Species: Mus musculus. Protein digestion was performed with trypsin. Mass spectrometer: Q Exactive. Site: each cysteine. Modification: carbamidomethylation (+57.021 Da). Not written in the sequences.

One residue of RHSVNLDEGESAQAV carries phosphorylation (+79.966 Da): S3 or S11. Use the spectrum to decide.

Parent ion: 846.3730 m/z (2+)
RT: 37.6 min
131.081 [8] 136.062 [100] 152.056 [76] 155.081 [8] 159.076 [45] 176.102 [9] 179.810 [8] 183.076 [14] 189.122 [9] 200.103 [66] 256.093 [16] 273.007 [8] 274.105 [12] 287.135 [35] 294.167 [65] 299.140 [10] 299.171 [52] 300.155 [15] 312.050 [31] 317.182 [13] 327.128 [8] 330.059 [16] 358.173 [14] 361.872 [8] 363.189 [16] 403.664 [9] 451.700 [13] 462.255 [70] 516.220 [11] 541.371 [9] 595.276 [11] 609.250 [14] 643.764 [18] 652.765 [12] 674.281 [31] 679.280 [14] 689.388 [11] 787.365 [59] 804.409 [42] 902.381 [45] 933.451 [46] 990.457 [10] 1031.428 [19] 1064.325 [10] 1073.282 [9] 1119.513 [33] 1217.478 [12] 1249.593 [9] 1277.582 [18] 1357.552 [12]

The ion evidence from b5 at 674.281, b6 at 787.365 and b7 at 902.381 matches a modified S3 and not a modification on S11. Site assignment: S3 (RHS[+79.9663]VNLDEGESAQAV).

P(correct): 99%
Fragment ions: y2 at 189.122, y3 at 317.182, b2 at 294.167, b5 at 674.281, b6 at 787.365, b7 at 902.381, b7^2+ at 451.700, b8 at 1031.428, b8^2+ at 516.220, b10 at 1217.478, b10^2+ at 609.250, b11^2+ at 652.765, y3-H2O at 299.171, y3-NH3 at 300.155, b3-H3PO4 at 363.189, b4-H3PO4 at 462.255, b6-H3PO4 at 689.388, b7-H3PO4 at 804.409, b8-H3PO4 at 933.451, b9-H3PO4 at 990.457, b10-H3PO4 at 1119.513, b11-H2O^2+ at 643.764, b12-H3PO4 at 1277.582, b12-H2O at 1357.552, b12-H2O^2+ at 679.280, int(SA-CO) at 131.081, int(SA) at 159.076, int(AQ) at 200.103, int(GES-H2O) at 256.093, int(GES) at 274.105, int(SAQ) at 287.135, int(SAQA) at 358.173